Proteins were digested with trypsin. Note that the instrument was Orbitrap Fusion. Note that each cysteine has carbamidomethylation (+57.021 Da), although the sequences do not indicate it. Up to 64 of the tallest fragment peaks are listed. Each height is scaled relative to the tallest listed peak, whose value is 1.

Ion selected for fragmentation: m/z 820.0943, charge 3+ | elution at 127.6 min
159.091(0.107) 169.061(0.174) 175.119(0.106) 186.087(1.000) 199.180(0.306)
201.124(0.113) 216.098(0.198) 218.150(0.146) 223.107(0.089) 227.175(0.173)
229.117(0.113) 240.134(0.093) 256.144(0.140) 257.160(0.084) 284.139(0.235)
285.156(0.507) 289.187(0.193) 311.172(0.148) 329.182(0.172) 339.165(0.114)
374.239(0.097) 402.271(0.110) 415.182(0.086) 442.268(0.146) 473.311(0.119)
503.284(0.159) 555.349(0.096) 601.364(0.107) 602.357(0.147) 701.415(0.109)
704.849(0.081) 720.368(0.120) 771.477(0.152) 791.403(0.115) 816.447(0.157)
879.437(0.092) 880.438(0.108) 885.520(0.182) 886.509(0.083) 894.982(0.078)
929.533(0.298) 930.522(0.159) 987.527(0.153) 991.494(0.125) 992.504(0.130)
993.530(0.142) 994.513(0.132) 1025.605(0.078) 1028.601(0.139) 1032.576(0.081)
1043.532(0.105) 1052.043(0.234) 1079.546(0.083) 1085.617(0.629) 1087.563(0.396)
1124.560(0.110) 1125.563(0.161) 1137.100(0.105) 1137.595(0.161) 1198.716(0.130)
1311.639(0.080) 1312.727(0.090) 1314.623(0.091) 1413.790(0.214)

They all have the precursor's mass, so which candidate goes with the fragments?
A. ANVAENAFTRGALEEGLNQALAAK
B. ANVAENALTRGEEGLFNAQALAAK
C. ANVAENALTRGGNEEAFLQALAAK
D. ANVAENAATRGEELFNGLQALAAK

Answer D: ANVAENAATRGEELFNGLQALAAK. Matched fragment ions of the b and y series: 13 for A, 12 for B, 12 for C and 15 for D.

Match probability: 99%
Ion assignments:
169.061 b(2)-NH3
186.087 b(2)
201.124 y(2)-NH3
218.150 y(2)
257.160 a(3)
285.156 b(3)
289.187 y(3)
339.165 b(4)-NH3
402.271 y(4)
473.311 y(5)
601.364 y(6)
704.849 b(14)-H2O²⁺
771.477 y(8)
885.520 y(9)
894.982 y(17)²⁺
987.527 y(19)²⁺
1032.576 y(10)
1043.532 y(20)-NH3²⁺
1052.043 y(20)²⁺
1087.563 y(21)²⁺
1137.100 y(22)²⁺
1137.595 y(22)²⁺ isotope
Probable co-eluting peptide: IITNLGVLDVVEGGLK (2+, m/z 820.49): b(2) 227.175, y(4) 374.239, b(4) 442.268, y(5) 503.284, b(5) 555.349, y(7) 701.415, y(8) 816.447, y(9) 929.533, y(10) 1028.601, y(11) 1085.617, y(14) 1413.790